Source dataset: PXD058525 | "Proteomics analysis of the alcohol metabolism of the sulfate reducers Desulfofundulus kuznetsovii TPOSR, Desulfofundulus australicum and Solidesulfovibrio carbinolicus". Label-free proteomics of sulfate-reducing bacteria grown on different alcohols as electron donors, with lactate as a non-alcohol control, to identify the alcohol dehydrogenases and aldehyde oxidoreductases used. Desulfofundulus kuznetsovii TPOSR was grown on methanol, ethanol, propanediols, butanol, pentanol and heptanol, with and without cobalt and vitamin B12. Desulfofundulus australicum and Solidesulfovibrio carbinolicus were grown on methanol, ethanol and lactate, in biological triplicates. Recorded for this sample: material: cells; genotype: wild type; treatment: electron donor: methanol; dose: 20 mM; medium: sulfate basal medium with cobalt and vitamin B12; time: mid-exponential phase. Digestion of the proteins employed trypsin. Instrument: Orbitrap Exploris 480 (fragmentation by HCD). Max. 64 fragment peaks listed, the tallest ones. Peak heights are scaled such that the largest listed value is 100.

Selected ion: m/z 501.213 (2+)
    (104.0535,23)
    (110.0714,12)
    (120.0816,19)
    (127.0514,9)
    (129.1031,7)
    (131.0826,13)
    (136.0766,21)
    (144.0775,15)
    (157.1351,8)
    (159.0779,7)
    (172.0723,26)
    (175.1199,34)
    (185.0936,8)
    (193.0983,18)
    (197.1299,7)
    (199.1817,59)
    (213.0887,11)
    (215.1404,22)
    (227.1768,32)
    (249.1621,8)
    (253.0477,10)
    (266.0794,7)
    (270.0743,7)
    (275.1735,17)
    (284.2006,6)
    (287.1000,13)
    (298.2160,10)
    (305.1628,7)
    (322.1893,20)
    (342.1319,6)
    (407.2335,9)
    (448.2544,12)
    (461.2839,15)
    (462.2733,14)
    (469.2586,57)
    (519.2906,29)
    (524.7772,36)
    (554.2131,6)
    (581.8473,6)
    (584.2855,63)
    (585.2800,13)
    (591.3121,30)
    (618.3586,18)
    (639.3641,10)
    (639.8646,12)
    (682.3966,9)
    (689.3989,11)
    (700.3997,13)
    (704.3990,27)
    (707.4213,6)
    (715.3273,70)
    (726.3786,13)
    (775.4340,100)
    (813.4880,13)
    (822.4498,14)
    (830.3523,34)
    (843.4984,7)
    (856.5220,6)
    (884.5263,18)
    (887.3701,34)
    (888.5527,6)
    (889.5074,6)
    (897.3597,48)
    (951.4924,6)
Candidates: {"NGDMDFFR": "99%"}
Monoisotopic mass: 1000.4073 Da; Explained intensity: 34%; Bond coverage: 7 of 7; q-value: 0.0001; Protein: Uncharacterized protein (C3Y92_16190, A0A4P6HPJ6); Protein positions: 96-103; Residues whose order the peaks leave open: none
Fragment matches: 104.0535 is immonium M, 120.0816 is immonium F, 144.0775 is a2, 172.0723 is b2, 175.1199 is y1, 270.0743 is b3-17, 287.1000 is b3, 305.1628 is y2-17, 322.1893 is y2, 469.2586 is y3, 584.2855 is y4, 715.3273 is y5, 830.3523 is y6, 887.3701 is y7
Probably co-isolated: TRELISLAVAATTR, 3+, precursor 501.30. Ions: 448.2544 is y4, 519.2906 is y5, 618.3586 is y6, 689.3989 is y7, 700.3997 is b6, 813.4880 is b7, 884.5263 is b8